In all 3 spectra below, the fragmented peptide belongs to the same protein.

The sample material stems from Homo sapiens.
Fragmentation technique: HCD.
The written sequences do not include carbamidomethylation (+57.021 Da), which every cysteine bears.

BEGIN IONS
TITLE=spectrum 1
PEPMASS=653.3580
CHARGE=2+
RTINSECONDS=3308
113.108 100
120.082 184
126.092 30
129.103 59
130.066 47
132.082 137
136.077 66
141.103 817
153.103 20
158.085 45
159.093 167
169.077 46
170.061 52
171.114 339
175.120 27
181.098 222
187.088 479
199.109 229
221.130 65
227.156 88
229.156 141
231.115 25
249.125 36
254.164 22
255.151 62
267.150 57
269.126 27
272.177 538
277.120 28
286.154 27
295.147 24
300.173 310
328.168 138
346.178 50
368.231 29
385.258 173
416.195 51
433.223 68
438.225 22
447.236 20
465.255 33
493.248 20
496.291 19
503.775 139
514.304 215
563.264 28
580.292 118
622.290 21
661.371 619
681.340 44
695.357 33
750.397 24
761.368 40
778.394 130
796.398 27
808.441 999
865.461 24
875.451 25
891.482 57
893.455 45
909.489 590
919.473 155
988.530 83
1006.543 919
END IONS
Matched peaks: 120.082 = F immonium, 159.093 = W immonium, 171.114 = PT-CO internal, 181.098 = PT-H2O internal, 199.109 = PT internal, 221.130 = TF-CO internal, 229.156 = y2, 231.115 = TF-H2O internal, 249.125 = TF internal, 254.164 = RP internal, 267.150 = FF-CO internal, 272.177 = a2, 277.120 = FE internal, 286.154 = ER internal, 295.147 = FF internal, 300.173 = b2, 328.168 = PTF-H2O internal, 346.178 = PTF internal, 368.231 = y3-NH3, 385.258 = y3, 433.223 = FER internal, 493.248 = PTFF internal, 496.291 = y4-H2O, 503.775 = y8++, 514.304 = y4, 580.292 = FFER internal, 622.290 = PTFFE internal, 661.371 = y5, 778.394 = PTFFER internal, 808.441 = y6, 891.482 = y7-H2O, 909.489 = y7, 988.530 = y8-H2O, 1006.543 = y8
Assignment: LWPTFFERPL (confidence 98%)

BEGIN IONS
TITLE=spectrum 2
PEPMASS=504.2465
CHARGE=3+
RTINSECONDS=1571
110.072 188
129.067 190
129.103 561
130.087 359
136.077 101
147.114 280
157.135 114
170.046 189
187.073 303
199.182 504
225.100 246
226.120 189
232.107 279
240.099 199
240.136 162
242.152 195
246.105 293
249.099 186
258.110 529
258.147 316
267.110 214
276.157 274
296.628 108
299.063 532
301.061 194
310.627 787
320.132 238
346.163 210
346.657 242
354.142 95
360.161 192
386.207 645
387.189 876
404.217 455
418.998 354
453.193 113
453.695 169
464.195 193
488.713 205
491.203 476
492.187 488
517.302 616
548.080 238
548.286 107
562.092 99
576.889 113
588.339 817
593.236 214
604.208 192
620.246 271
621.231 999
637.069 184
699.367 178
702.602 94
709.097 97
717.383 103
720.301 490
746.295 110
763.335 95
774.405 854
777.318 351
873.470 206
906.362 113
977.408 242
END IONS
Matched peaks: 110.072 = H immonium, 129.103 = y1-H2O, 130.087 = y1-NH3, 147.114 = y1, 187.073 = GE internal, 225.100 = b2-H2O, 240.099 = QE-H2O internal, 242.152 = IQ internal, 246.105 = b4-H2O++, 249.099 = EH-H2O internal, 258.110 = QE internal, 258.147 = y2-H2O, 267.110 = EH internal, 276.157 = y2, 310.627 = b5-H2O++, 354.142 = b3-H2O, 360.161 = b6-H2O++, 386.207 = y3-H2O, 387.189 = y3-NH3, 404.217 = y3, 453.193 = b8-H2O++, 488.713 = b9-H2O++, 491.203 = b4-H2O, 492.187 = b4-NH3, 517.302 = y4, 588.339 = y5, 620.246 = b5-H2O, 621.231 = b5-NH3, 699.367 = y6-H2O, 717.383 = y6, 720.301 = b6-NH3, 774.405 = y7, 777.318 = b7-NH3, 873.470 = y8, 906.362 = b8-NH3, 977.408 = b9-NH3
Assignment: QNEHEVGEAIQEK (confidence 99%)

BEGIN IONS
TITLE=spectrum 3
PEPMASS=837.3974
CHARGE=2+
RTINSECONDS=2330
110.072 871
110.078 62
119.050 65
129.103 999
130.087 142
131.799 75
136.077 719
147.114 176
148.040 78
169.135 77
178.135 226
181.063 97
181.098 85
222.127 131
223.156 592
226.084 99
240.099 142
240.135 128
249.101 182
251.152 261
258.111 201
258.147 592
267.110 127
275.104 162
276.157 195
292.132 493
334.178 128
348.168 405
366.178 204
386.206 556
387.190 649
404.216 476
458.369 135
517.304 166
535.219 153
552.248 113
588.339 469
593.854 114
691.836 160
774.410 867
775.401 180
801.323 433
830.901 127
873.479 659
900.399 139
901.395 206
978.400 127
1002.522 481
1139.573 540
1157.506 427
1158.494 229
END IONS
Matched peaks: 110.072 = H immonium, 129.103 = y1-H2O, 130.087 = y1-NH3, 136.077 = Y immonium, 147.114 = y1, 240.099 = QE-H2O internal, 249.101 = EH-H2O internal, 258.111 = QE internal, 258.147 = y2-H2O, 267.110 = EH internal, 275.104 = b2-NH3, 276.157 = y2, 292.132 = b2, 348.168 = HEV-H2O internal, 366.178 = HEV internal, 386.206 = y3-H2O, 387.190 = y3-NH3, 404.216 = y3, 517.304 = y4, 535.219 = b4, 588.339 = y5, 691.836 = y12++, 774.410 = y7, 801.323 = b6, 873.479 = y8, 900.399 = b7, 1002.522 = y9, 1139.573 = y10, 1157.506 = b10
Assignment: YQNEHEVGEAIQEK (confidence 99%)

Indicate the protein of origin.
Aldo-keto reductase family 1 member B10 (AKR1B10, O60218).

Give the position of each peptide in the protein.
YQNEHEVGEAIQEK (49-62), QNEHEVGEAIQEK (50-62), LWPTFFERPL (79-88).

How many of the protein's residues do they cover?
Coverage by residue: 24 of 316 (8%).